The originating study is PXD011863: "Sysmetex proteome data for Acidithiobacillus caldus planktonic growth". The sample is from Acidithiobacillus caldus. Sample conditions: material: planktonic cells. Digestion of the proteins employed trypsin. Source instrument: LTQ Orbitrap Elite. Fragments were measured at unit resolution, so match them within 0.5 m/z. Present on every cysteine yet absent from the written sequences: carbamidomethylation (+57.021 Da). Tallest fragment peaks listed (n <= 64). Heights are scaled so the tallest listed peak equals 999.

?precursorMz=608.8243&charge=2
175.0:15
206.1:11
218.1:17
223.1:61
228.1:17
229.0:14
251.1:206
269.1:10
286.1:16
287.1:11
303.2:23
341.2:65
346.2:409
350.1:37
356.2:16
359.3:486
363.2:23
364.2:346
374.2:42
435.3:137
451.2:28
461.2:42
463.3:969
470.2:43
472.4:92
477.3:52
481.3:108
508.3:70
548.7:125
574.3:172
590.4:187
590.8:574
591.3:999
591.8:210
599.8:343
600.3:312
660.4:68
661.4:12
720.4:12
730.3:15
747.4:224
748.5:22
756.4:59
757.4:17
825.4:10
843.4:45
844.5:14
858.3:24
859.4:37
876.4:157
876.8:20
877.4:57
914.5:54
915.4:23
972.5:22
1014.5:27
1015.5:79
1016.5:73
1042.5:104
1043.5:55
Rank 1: AIRESAQSAGAR
Conf.: 99%
Modifications: none; Precursor mass error: +1.7 ppm; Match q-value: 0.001; Observed mass: 1215.634 Da; Stretches of unproven order: A1-R3, A6-Q7, G10-A11
Peak labels: 303.2 y3+ +GAR, 374.2 y4+ +A, 461.2 y5+ +S, 660.4 y7+ +AQ, 747.4 y8+ +S, 876.4 y9+ +E, 341.2 b3+ +AIR, 470.2 b4+ +E, 756.4 b7+ +SAQ, 843.4 b8+ +S, 914.5 b9+ +A, 1042.5 b11+ +GA, 228.1 y2-H2O+, 858.3 y9-H2O+, 859.4 y9-NH3+, 1015.5 y10-NH3+, 825.4 b8-H2O+, 599.8 parent-H2O++, 661.4 y7+ isotope, 748.5 y8+ isotope, 757.4 b7+ isotope, 844.5 b8+ isotope, 915.4 b9+ isotope, 1043.5 b11+ isotope